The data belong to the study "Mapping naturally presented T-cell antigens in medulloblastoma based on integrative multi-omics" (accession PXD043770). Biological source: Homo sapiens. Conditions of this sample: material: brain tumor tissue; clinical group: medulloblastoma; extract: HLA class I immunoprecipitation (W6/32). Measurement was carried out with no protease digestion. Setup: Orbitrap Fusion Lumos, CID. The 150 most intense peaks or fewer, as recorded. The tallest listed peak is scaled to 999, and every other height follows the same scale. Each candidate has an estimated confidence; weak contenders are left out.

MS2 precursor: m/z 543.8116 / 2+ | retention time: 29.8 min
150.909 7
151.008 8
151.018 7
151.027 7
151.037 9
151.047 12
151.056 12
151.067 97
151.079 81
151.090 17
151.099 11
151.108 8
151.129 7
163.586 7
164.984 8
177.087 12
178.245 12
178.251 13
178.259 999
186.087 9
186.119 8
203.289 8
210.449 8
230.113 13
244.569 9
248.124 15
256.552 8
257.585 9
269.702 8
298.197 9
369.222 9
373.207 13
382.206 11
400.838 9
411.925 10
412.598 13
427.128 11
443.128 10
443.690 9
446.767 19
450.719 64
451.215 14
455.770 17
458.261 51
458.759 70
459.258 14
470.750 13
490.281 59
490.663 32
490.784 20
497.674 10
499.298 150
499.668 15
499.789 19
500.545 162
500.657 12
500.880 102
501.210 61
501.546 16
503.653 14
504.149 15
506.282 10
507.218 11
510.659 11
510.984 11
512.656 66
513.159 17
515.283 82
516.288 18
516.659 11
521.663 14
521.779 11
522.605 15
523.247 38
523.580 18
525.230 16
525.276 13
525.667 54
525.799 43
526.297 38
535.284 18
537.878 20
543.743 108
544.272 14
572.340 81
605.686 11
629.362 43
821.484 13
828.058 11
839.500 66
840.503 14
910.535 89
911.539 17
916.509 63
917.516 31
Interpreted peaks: {"177.087": "y2", "230.113": "y3-H2O", "248.124": "y3", "446.767": "b10-H2O(2+)", "455.770": "b10(2+)", "458.261": "y5", "458.759": "y10(2+)", "459.258": "y10(2+) 13C", "490.281": "b11-H2O(2+)", "490.784": "b11-H2O(2+) 13C", "515.283": "y6", "516.288": "y6 13C", "572.340": "b6", "629.362": "b7", "821.484": "b9-H2O", "839.500": "b9", "840.503": "b9 13C", "910.535": "b10", "911.539": "b10 13C", "916.509": "y10", "917.516": "y10 13C"}
Best hit: AVTKTAGPIASA [strong, 90%]
PTMs: none | Chemical formula: C47H83N13O16 | Theoretical neutral mass: 1085.6081 Da | Precursor mass error: +0.5 ppm | Share of listed intensity explained: 23% | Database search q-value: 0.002 | From protein: Microtubule-associated protein 4 (MAP4, P27816) | Protein positions: 973-984 | Organism: Homo sapiens | Order taken from the database: A1-V2, T3-A6, P8-I9, S11-A12